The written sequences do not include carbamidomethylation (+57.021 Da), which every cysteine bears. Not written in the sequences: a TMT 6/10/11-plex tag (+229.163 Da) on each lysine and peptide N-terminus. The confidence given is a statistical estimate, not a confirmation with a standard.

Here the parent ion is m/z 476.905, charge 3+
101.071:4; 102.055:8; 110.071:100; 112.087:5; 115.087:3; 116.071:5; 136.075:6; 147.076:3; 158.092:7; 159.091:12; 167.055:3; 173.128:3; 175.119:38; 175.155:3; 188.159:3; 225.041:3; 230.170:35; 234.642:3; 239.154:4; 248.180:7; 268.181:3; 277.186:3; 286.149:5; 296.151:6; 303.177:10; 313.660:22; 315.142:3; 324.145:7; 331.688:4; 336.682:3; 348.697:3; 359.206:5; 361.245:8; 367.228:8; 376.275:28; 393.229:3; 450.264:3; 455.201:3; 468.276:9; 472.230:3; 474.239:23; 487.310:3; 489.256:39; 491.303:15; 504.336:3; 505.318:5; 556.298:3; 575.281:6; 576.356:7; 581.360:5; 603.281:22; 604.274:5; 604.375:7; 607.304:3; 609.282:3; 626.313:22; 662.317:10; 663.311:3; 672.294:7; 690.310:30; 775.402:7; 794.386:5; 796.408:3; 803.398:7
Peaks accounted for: {"175.119": "y1 +R", "303.177": "y2 +Q", "489.256": "y3 +W", "626.313": "y4 +H", "313.660": "y4++", "474.239": "b2 +ED", "603.281": "b3 +E", "690.310": "b4 +S", "803.398": "b5 +I", "158.092": "y1-NH3", "286.149": "y2-NH3", "472.230": "y3-NH3", "609.282": "y4-NH3", "575.281": "a3", "662.317": "a4", "775.402": "a5", "296.151": "internal-HW-CO", "315.142": "internal-WQ", "324.145": "internal-HW", "101.071": "Imm-Q", "102.055": "Imm-E", "110.071": "Imm-H", "112.087": "Imm-R-NH3", "159.091": "Imm-W", "230.170": "intact tag"}
Matches:
1. EDESIHWQR | 0.99
PTMs: only the fixed ones; Chemical formula: C59[13C]4H94N17[15N]O20; Matched intensity: 68%; Backbone bonds with an ion: 7 of 8; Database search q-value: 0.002; Species: Felis catus

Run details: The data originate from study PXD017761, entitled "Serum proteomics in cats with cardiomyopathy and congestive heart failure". The sample under study is from Felis catus. Experimental condition: material: serum. For digestion, trypsin was used. These spectra were measured on Q Exactive.